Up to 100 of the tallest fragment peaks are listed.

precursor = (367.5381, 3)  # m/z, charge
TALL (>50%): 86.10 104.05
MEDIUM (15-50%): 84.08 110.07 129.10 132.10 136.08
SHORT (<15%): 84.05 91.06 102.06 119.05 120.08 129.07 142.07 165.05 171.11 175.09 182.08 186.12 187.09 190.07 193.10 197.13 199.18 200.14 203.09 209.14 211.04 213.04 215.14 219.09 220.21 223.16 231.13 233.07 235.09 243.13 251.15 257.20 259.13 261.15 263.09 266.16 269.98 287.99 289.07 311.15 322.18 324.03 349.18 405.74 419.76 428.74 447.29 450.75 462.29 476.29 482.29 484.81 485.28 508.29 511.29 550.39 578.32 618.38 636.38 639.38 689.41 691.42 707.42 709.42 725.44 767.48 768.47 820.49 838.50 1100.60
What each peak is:
132.10  y_1 +I
261.15  y_2 +E
511.29  y_4 +HL
639.38  y_5 +K
767.48  y_6 +K
419.76  y_7++ +A
485.28  y_8++ +M
263.09  b_2 +MM
243.13  y_2-H2O
476.29  y_8-H2O++
235.09  a_2
1100.60  precursor
175.09  internal-MA-CO
200.14  internal-AK
203.09  internal-MA
223.16  internal-HL-CO
251.15  internal-HL
257.20  internal-KK
266.16  internal-KH
508.29  internal-KHLE
84.05  imm E-H2O
84.08  imm K-NH3
86.10  imm L/I
102.06  imm E
104.05  imm M
110.07  imm H
Hits:
* MMAKKHLEI - 99%
Molecular formula: C48H85N13O12S2 | Precursor error: +3.9 ppm | Matched intensity: 58% | Bond coverage: 7 of 8 | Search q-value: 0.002 | Order not shown by the fragments: H6-L7

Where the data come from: Sampled organism(s): Homo sapiens. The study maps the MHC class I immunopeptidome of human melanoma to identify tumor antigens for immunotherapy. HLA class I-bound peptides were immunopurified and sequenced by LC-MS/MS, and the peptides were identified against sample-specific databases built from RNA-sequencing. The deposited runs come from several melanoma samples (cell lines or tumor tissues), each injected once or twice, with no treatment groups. Conditions of this sample: extract: MHC class I immunoprecipitated peptides. Keep in mind that nobody digested this sample with a protease before measuring it. Spectra were acquired on orbitrap.